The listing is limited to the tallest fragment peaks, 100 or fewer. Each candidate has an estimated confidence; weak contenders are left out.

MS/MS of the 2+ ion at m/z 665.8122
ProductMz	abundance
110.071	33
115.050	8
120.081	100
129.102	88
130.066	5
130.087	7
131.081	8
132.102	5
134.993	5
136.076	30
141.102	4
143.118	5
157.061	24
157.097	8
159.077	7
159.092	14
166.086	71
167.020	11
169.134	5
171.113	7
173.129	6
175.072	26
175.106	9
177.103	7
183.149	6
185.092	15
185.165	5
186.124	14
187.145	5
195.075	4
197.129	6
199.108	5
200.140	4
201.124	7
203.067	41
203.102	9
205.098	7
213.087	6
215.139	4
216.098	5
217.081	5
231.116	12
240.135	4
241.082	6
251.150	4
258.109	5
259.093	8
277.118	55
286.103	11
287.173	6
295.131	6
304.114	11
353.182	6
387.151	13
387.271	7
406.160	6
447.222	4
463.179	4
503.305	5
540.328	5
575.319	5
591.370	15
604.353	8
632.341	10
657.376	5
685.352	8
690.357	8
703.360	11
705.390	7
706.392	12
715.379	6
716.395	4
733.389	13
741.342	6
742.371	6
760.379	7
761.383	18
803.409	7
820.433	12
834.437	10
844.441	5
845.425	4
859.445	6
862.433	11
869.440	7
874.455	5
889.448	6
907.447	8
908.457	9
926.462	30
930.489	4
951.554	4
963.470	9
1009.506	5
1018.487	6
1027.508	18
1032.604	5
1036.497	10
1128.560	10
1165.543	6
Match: SDTTGKLGFEEF
Assignment confidence: very strong
Next best: none found
Explained intensity: 52%; Bond coverage: 10 of 11; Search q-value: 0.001; Observed mass: 1329.610 Da; Residues the ladder does not order: S1-D2
Assignments: F immonium 120.081, int TG-CO 131.081, int LG-CO 143.118, int TG 159.077, y1 166.086, int LG 171.113, a2 175.072, int TT-CO 175.106, int GF-CO 177.103, int TT-H2O 185.092, int GK 186.124, b2 203.067, int TT 203.102, int GF 205.098, int DT 217.081, int EE-H2O 241.082, int EE 259.093, y2-H2O 277.118, b3-H2O 286.103, int TGK 287.173, y2 295.131, b3 304.114, b4-H2O 387.151, y3-H2O 406.160, int LGFE 447.222, b7-H2O 685.352, b7 703.360, y6 741.342, b8-H2O 742.371, b8 760.379, y7 869.440, b9-H2O 889.448, b9 907.447, y8-H2O 908.457, y8 926.462, y9-H2O 1009.506, b10-H2O 1018.487, y9 1027.508, b10 1036.497, y10 1128.560, b11 1165.543

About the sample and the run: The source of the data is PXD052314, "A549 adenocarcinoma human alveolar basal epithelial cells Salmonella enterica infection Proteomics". The study covers Escherichia coli and Homo sapiens. The sample: strain: A549; material: cells. Which protease was used? None; the peptides were measured undigested. Acquisition: HCD on Orbitrap Exploris 480.